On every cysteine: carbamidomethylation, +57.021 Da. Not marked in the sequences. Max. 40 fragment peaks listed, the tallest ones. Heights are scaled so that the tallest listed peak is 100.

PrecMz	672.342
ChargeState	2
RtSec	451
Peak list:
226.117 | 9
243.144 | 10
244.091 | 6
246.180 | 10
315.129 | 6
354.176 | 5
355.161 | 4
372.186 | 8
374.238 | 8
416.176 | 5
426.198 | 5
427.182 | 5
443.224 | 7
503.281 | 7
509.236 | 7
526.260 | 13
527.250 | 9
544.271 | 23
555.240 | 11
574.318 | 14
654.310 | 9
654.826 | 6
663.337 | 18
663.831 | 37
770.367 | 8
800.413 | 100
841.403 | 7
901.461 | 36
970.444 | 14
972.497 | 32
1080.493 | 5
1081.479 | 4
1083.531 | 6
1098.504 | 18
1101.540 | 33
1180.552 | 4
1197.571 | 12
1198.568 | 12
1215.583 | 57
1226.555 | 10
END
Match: KNEATPEAEQVK
How sure: confident, 99%
Molecular formula: C56H94N16O22
Explained intensity: 96%
Backbone bonds with an ion: 10 of 11
Peak assignments: y7 at 800.413 | y11 at 1215.583 | p-NH3²⁺ at 663.831 | y8 at 901.461 | y10 at 1101.540 | y9 at 972.497 | b5 at 544.271 | p-H2O²⁺ at 663.337 | b10 at 1098.504 | y5 at 574.318 | b9 at 970.444 | b5-H2O at 526.260 | b11 M+1 at 1198.568 | b11 at 1197.571 | PEAEQ internal at 555.240 | y2 at 246.180 | b2 at 243.144 | PEAEQV internal at 654.310 | b2-NH3 at 226.117 | b5-NH3 at 527.250 | b7 at 770.367 | b3 at 372.186 | y3 at 374.238 | b4 at 443.224 | y4 at 503.281 | b8 at 841.403 | y10-H2O at 1083.531 | NEA internal at 315.129 | NE internal at 244.091 | NEAT internal at 416.176 | PEAE internal at 427.182 | b4-NH3 at 426.198 | b3-H2O at 354.176 | b10-H2O at 1080.493 | b3-NH3 at 355.161 | b11-NH3 at 1180.552 | b10-NH3 at 1081.479

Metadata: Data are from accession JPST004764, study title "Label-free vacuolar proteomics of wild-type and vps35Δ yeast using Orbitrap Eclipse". Species: Saccharomyces cerevisiae. Sample conditions: strain: BY4741; material: isolated vacuoles; genotype: vps35 deletion; time: stationary phase. Enzyme: trypsin. Fragmentation was carried out by HCD, with Orbitrap Eclipse as the instrument.